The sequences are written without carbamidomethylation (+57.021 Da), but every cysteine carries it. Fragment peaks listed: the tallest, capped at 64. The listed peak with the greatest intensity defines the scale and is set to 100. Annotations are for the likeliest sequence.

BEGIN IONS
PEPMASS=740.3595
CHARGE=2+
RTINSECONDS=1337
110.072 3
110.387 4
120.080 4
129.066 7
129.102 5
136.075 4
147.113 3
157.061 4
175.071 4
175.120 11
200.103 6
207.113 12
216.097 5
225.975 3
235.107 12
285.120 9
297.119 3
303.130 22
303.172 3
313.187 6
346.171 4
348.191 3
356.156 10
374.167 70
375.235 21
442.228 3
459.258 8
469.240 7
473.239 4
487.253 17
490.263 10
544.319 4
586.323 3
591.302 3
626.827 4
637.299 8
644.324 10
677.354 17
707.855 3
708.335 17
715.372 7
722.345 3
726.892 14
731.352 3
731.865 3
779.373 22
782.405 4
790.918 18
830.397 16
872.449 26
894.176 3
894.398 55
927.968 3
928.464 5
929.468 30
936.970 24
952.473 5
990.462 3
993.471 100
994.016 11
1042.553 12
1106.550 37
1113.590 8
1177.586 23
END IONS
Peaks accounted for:
* 175.12 = y1 +R
* 375.24 = y3 +SL
* 490.26 = y4 +N(+0.98)
* 637.30 = y5 +M(+15.99)
* 708.34 = y6 +A
* 779.37 = y7 +A
* 894.40 = y8 +D
* 993.47 = y9 +V
* 1106.55 = y10 +I
* 1177.59 = y11 +A
* 175.07 = b2 +SS
* 303.13 = b3 +Q
* 374.17 = b4 +A
* 487.25 = b5 +I
* 586.32 = b6 +V
* 990.46 = b10
* 473.24 = y4-NH3
* 715.37 = y7-CH4SO
* 830.40 = y8-CH4SO
* 929.47 = y9-CH4SO
* 1042.55 = y10-CH4SO
* 1113.59 = y11-CH4SO
* 644.32 = y12-H2O++
* 157.06 = b2-H2O
* 285.12 = b3-H2O
* 356.16 = b4-H2O
* 469.24 = b5-H2O
* 346.17 = a4
* 459.26 = a5
* 731.35 = prec-H2O++
* 200.10 = internal QA
* 216.10 = internal SQ
* 313.19 = internal QAI
First choice: SSQAIVDAAM(+15.99)N(+0.98)SLR
Est. probability: 99%
Runners-up: none
PTMs: oxidation on M10 and deamidation on N11; Chemical formula: C59H102N18O24S; Monoisotopic mass: 1478.7035 Da; Precursor error: +0.6 ppm; Intensity explained: 72%; Backbone bonds with an ion: 11 of 13; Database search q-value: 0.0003; Precursor neutral mass: 1478.704 Da

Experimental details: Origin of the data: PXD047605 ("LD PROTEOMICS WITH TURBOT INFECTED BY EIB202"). The sample material stems from Scophthalmus maximus. Recorded for this sample: material: liver lipid droplets; time: 48 hours post-injection; treatment: PBS injection (control). Protein cleavage by trypsin. Recorded with HCD fragmentation (instrument: Q Exactive HF).